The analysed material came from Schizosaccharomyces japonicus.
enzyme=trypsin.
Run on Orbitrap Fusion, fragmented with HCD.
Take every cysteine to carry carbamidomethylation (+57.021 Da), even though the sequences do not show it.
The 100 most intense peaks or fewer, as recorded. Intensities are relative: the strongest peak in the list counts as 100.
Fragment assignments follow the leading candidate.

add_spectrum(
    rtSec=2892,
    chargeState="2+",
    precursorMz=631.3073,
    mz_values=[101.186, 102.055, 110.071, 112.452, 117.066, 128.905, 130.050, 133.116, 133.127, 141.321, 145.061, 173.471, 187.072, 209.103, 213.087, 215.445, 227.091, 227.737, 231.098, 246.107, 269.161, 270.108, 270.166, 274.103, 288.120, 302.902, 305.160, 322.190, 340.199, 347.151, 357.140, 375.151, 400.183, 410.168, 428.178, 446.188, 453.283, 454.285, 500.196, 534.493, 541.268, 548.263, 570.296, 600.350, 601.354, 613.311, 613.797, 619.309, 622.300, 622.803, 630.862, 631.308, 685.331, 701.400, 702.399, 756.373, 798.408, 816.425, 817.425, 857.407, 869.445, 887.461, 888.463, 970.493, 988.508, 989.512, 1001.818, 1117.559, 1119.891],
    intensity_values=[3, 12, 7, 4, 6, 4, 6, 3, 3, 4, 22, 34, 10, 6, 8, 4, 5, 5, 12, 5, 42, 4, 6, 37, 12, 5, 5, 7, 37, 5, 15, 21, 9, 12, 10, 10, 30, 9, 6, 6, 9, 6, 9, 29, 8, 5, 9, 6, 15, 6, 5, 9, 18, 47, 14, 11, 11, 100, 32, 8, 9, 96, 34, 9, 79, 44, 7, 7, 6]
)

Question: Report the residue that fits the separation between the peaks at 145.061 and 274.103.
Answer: Gap 129.042: glutamate (E), residue mass 129.043.

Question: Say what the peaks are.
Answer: 269.161 y2 +HL, 340.199 y3 +A, 453.283 y4 +I, 600.350 y5 +F, 701.400 y6 +T, 816.425 y7 +D, 887.461 y8 +A, 988.508 y9 +T, 1117.559 y10 +E, 145.061 b2 +SG, 274.103 b3 +E, 375.151 b4 +T, 446.188 b5 +A, 798.408 y7-H2O, 869.445 y8-H2O, 970.493 y9-H2O, 357.140 b4-H2O, 428.178 b5-H2O, 117.066 a2, 246.107 a3, 622.300 parent-H2O^2, 631.308 parent^2, 187.072 int(GE), 209.103 int(AH), 213.087 int(ET-H2O), 231.098 int(ET), 270.108 int(GET-H2O), 288.120 int(GET), 102.055 imm(E), 110.071 imm(H), 270.166 y2 M+1, 454.285 y4 M+1, 601.354 y5 M+1, 622.803 parent-H2O^2 M+1, 702.399 y6 M+1, 817.425 y7 M+1, 888.463 y8 M+1, 989.512 y9 M+1

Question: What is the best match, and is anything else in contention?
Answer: SGETADTFIAHL
Confidence: 0.99

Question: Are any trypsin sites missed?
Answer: Zero.

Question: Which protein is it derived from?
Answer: phosphopyruvate hydratase (SJAG_02369, B6K2A1), residues 375 to 386; it is shared, with other genes numbering 2.

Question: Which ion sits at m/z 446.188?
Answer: That's b5 at m/z 446.188, in other words the first 5 residues (SGETA), charge 1+.

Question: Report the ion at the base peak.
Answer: The annotation at m/z 816.425 is y7, which stands for the last 7 residues (DTFIAHL), charge 1+.